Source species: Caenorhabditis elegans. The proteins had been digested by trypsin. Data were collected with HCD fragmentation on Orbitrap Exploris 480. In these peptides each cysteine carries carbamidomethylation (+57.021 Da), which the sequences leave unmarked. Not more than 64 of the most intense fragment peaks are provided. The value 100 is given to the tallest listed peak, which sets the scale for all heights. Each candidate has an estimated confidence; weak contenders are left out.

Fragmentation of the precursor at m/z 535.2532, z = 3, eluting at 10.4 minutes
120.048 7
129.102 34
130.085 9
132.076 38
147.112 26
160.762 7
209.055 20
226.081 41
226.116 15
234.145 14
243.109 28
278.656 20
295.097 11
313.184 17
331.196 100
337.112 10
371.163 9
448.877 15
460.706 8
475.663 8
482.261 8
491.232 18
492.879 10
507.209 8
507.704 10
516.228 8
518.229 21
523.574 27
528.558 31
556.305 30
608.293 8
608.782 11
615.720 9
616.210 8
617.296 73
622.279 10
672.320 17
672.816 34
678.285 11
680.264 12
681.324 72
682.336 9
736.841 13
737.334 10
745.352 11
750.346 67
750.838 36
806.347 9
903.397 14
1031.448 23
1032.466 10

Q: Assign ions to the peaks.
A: 147.112 = y1 +K, 234.145 = y2 +S, 331.196 = y3 +P, 556.305 = y5 +PQ, 278.656 = y5++, 617.296 = y10++, 681.324 = y11++ +Q, 745.352 = y12++ +Q, 243.109 = b2 +NQ, 371.163 = b3 +Q, 129.102 = y1-H2O, 130.085 = y1-NH3, 313.184 = y3-H2O, 608.293 = y10-H2O++, 608.782 = y10-NH3++, 672.320 = y11-H2O++, 672.816 = y11-NH3++, 736.841 = y12-NH3++, 226.081 = b2-NH3, 226.116 = int(PQ)

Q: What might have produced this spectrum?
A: NQQYDRENPQPSK, very strong, 99%